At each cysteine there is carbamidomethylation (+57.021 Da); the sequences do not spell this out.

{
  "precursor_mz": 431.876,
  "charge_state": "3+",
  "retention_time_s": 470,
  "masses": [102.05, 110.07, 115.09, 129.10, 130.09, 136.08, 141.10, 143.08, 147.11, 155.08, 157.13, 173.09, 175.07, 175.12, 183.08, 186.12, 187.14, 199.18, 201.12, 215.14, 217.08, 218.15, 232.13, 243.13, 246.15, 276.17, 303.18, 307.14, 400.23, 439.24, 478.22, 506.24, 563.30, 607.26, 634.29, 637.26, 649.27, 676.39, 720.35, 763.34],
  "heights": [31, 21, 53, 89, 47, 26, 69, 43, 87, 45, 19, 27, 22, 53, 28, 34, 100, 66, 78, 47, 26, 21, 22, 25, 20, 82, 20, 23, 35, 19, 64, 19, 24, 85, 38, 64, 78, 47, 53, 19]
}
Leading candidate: EATDSGTEDLKK
Match confidence: possible, 60%
Neutral mass: 1292.606 Da
Fragment annotation: a1 102.05; y1-H2O 129.10; y1-NH3 130.09; y1 147.11; a2 173.09; b2-H2O 183.08; y8++ 439.24

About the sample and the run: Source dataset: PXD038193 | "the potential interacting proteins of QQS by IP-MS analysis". Material from Arabidopsis thaliana was analysed. Proteolysis: trypsin. How were the spectra acquired? On LTQ, using HCD.